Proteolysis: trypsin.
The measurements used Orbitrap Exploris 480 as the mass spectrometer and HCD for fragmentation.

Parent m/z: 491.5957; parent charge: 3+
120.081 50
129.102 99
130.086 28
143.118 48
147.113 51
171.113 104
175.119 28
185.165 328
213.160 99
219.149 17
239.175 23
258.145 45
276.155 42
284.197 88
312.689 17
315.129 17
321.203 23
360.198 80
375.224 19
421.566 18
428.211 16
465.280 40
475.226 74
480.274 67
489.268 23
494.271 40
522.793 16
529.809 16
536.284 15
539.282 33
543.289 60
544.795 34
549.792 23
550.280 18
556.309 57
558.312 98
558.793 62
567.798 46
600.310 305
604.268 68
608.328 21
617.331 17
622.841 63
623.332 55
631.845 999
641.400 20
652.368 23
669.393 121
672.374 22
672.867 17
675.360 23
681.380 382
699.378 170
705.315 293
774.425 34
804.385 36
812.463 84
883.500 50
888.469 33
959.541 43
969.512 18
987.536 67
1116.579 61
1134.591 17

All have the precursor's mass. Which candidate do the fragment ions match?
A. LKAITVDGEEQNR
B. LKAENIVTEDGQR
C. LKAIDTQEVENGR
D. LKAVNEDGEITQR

The answer is B, LKAENIVTEDGQR.

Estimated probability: 99%
What each peak is:
175.119 y1
360.198 y3
475.226 y4
539.282 b5-NH3
556.309 b5
604.268 y5
641.400 a6
652.368 b6-NH3
669.393 b6
705.315 y6
804.385 y7